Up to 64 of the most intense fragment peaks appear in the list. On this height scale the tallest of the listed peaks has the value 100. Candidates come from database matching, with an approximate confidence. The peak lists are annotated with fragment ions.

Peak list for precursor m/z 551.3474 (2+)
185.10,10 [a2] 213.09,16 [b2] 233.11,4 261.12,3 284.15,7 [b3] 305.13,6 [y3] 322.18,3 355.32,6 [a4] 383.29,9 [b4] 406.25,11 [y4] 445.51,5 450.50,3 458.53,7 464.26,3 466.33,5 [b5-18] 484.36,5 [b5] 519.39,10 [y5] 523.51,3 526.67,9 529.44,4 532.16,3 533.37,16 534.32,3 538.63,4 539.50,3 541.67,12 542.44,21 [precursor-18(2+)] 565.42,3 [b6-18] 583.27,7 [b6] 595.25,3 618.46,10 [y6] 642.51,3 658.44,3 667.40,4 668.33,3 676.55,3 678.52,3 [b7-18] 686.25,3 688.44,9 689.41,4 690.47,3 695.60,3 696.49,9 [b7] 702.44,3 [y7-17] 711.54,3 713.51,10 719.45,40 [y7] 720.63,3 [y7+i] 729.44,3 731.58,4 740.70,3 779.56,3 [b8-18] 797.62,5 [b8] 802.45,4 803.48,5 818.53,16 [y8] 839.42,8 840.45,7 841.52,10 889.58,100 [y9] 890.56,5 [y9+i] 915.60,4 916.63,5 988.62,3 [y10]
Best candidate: IVAVTVLTSAK, very high, 99%
Chemical formula: C50H92N12O15 | Calculated mass: 1100.6805 Da | Precursor mass error: -0.2 ppm | Bond coverage: 8 of 10 | Measured neutral mass: 1100.680 Da

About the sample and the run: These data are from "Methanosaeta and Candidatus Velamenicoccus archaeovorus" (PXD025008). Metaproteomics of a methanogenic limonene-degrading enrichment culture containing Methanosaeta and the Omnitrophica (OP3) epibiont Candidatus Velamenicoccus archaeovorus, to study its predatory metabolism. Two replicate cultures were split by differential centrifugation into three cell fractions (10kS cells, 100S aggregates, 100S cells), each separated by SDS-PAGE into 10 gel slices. Experimental condition: run type: fraction series; organism: Methanosaeta and Candidatus Velamenicoccus archaeovorus (enrichment culture); material: cells; medium: methanogenic medium with limonene as carbon source; fraction: gel slice 10. Digestion was done with trypsin. Precursors were fragmented using CID; instrument: LTQ Orbitrap Velos. Fragment masses are of low resolution, good to about 0.5 m/z.